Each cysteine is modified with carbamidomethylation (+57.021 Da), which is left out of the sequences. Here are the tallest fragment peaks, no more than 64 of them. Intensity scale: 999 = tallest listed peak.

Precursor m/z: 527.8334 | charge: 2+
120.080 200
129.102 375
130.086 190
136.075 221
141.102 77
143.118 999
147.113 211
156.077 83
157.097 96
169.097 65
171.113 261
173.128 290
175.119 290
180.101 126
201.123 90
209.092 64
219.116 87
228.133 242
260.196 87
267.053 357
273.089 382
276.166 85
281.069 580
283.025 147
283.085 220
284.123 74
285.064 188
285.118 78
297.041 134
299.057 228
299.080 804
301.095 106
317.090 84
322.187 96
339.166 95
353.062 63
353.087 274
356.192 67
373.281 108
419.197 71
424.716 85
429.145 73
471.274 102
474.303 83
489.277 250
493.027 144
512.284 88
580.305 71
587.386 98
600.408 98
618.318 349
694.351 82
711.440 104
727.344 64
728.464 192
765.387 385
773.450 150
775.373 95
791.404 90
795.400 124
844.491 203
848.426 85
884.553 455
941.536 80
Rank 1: AVGVQQVLLK - 99%
Mass error: -2.3 ppm; Intensity explained: 29%; Protein match: Importin-7 (IPO7, O95373); Residues: 297-306; Protein's organism: Homo sapiens; Order taken from the database: A1-V2, Q6-V7
Explained peaks: y1-H2O 129.102, y1-NH3 130.086, a2 143.118, y1 147.113, b2 171.113, b3 228.133, y2 260.196, VQQ internal 356.192, y3 373.281, y5 600.408, y6-NH3 711.440, y6 728.464, y8 884.553

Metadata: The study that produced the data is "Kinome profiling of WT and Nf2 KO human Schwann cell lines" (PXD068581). The sample is from Homo sapiens. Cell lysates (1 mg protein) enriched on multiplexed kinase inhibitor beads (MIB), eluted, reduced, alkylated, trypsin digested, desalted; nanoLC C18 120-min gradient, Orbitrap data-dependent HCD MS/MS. Recorded for this sample: strain: hTERT ipn02.3 2lambda Schwann cell line; material: cultured Schwann cells; genotype: NF2 knockout; clone: NF2 knockout clone 3; medium: DMEM with 10% fetal bovine serum; extract: multiplexed kinase inhibitor bead (MIB) enrichment. Proteolytic enzyme: trypsin. The spectra come from Q Exactive HF, and fragmentation was by HCD.